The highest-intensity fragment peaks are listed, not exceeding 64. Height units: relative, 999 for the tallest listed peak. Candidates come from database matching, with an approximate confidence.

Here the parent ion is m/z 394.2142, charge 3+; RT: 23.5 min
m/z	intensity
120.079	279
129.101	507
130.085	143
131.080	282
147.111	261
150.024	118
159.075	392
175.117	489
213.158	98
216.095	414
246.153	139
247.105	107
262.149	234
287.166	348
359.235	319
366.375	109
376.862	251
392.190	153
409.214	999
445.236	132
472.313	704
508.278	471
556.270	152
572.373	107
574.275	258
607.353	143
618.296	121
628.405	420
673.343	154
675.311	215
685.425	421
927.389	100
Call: SKGTAEVVFSR
How sure: 99%
Modified residues: none
Chemical formula: C51H85N15O17
Calculated mass: 1179.6248 Da
Error: -3.4 ppm
Matched intensity: 42%
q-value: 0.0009
Identified fragments:
| m/z | ion |
|---|---|
| 120.08 | immonium F |
| 175.12 | y1 |
| 262.15 | y2 |
| 287.17 | int. KGT |
| 392.19 | y3-NH3 |
| 409.21 | y3 |
| 445.24 | b5 |
| 508.28 | y4 |
| 556.27 | b6-H2O |
| 574.28 | b6 |
| 607.35 | y5 |
| 673.34 | b7 |

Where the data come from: Taxonomy: Arabidopsis thaliana. For digestion, trypsin was used. Instrument used: Orbitrap Exploris 480. Fragmentation used: HCD.